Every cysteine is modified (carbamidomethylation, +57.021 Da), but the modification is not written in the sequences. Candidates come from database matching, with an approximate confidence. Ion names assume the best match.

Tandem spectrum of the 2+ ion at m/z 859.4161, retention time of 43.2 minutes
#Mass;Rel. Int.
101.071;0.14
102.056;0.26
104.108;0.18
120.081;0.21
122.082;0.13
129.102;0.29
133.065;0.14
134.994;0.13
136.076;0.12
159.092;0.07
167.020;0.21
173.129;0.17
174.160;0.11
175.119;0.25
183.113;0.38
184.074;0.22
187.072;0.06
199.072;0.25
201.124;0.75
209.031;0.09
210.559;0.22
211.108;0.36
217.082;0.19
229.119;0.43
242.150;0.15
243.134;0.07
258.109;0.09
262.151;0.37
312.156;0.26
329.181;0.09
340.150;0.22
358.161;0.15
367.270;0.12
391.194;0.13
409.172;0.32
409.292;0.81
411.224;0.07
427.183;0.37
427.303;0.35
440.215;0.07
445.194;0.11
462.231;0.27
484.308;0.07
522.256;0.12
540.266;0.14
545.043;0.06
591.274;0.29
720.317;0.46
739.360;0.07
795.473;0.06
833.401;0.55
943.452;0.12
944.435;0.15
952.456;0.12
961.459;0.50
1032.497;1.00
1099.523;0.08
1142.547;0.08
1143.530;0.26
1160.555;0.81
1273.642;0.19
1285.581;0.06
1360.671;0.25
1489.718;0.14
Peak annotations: {"175.12": "y1", "262.15": "y2", "391.19": "y3", "462.23": "y4", "591.27": "y5", "720.32": "y6", "833.40": "y7", "961.46": "y8", "1032.50": "y9", "1160.56": "y10", "1273.64": "y11", "1360.67": "y12", "1489.72": "y13", "229.12": "b2", "358.16": "b3", "445.19": "b4", "943.45": "y8-H2O", "944.44": "y8-NH3", "1142.55": "y10-H2O", "1143.53": "y10-NH3", "211.11": "b2-H2O", "340.15": "b3-H2O", "427.18": "b4-H2O", "540.27": "b5-H2O", "739.36": "b7-H2O", "102.06": "a1", "201.12": "a2", "199.07": "int ES-H2O", "217.08": "int ES", "242.15": "int LQ", "243.13": "int LE", "329.18": "int SLQ", "101.07": "imm(Q)"}
What it could be:
1) EVESLQAQLEEAESR	high, 99%
Mods: none
Formula: C70H116N20O30
Monoisotopic mass: 1716.8166 Da
Share of listed intensity explained: 64%
Bonds covered: 13 of 14
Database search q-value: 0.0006
Measured neutral mass: 1716.818 Da
Order not fixed by the main ion series: E1-V2

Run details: The sample is from Macrostomum lignano. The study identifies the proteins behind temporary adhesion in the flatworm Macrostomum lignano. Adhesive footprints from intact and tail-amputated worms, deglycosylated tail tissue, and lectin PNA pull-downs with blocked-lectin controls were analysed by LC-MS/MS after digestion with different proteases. Experimental condition: strain: DV1. The proteins had been digested by trypsin. Instrument: Q Exactive, HCD.